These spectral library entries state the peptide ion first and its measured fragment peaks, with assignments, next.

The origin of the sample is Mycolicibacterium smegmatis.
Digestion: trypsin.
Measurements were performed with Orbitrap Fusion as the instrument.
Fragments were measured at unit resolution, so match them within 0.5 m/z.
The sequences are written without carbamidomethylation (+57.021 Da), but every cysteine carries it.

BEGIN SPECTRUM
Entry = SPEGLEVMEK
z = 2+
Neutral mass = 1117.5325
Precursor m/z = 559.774
mz|height|ion
129.16|0.318|y1-H2O+
130.08|0.209|
147.11|0.425|y1+
157.07|1.000|a2+
158.99|0.171|
171.16|0.112|
175.15|0.137|
185.12|0.667|b2+
187.18|0.124|
199.11|0.351|
201.13|0.149|
227.14|0.248|
240.06|0.133|
258.14|0.304|y2-H2O+
276.24|0.271|y2+
284.23|0.135|
296.21|0.168|b3-H2O+
300.05|0.191|
314.00|0.183|
369.30|0.115|
371.09|0.150|b4+
399.22|0.173|
407.14|0.449|y3+
412.18|0.101|
494.03|0.111|
506.33|0.288|y4+
516.30|0.729|y9++
528.17|0.111|
530.24|0.118|
557.24|0.149|
617.28|0.110|y5-H2O+
625.38|0.107|
635.26|0.247|y5+
636.44|0.099|y5+ isotope
748.43|0.193|y6+
805.43|0.851|y7+
806.41|0.181|y7+ isotope
916.44|0.235|y8-H2O+
934.48|0.510|y8+
935.47|0.184|y8+ isotope
END SPECTRUM
Posterior probability: 99%

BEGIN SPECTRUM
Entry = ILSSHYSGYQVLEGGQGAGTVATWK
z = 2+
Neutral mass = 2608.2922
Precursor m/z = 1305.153
mz|height|ion
129.18|0.257|y1-H2O+
147.09|0.289|y1+
175.20|0.277|
288.14|0.282|
301.23|0.287|
333.20|1.000|y2+
425.17|0.349|
434.29|0.714|y3+
475.16|0.355|
505.32|0.956|y4+
510.28|0.603|a5+
520.24|0.335|b5-H2O+
538.27|0.625|b5+
588.31|0.265|
604.35|0.401|y5+
605.42|0.284|
673.33|0.474|a6+
674.65|0.284|
701.37|0.818|b6+
762.40|0.578|y7+
770.34|0.285|b7-H2O+
788.47|0.428|b7+
833.43|0.321|y8+
845.46|0.541|b8+
888.50|0.270|
890.55|0.436|y9+
1008.51|0.414|b9+
1104.91|0.236|y21++
1120.76|0.224|
1132.63|0.645|y12+
1133.62|0.242|y12+ isotope
1136.50|0.736|b10+
1137.43|0.269|b10+ isotope
1191.75|0.226|
1192.45|0.246|y23++
1235.63|0.641|b11+
1236.66|0.221|b11+ isotope
1348.72|0.267|b12+
1374.68|0.377|y14+
1375.74|0.238|y14+ isotope
END SPECTRUM
Posterior probability: 99%

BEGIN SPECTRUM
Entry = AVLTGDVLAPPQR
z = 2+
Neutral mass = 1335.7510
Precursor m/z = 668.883
mz|height|ion
129.11|0.153|
130.17|0.097|
136.11|0.379|
143.08|0.281|a2+
159.10|0.141|
171.18|0.395|b2+
175.15|0.181|y1+
183.11|0.092|
185.17|0.088|
186.19|0.090|
187.15|0.130|
201.13|0.122|
213.14|0.090|
215.20|0.138|
249.19|0.149|
274.11|0.111|
284.24|0.198|b3+
285.28|0.096|
288.22|0.132|
341.19|0.089|y6++
343.10|0.118|
345.22|0.100|
373.23|0.089|
385.24|0.101|b4+
387.17|0.099|
480.35|0.207|y4-NH3+
497.32|1.000|y4+
498.21|0.210|y4+ isotope
557.41|0.123|b6+
568.35|0.535|y5+
569.38|0.099|y5+ isotope
681.46|0.574|y6+
682.43|0.123|y6+ isotope
780.55|0.228|y7+
895.59|0.117|y8+
952.60|0.506|y9+
953.73|0.125|y9+ isotope
1053.62|0.367|y10+
1054.59|0.149|y10+ isotope
1166.79|0.120|y11+
END SPECTRUM
Posterior probability: 99%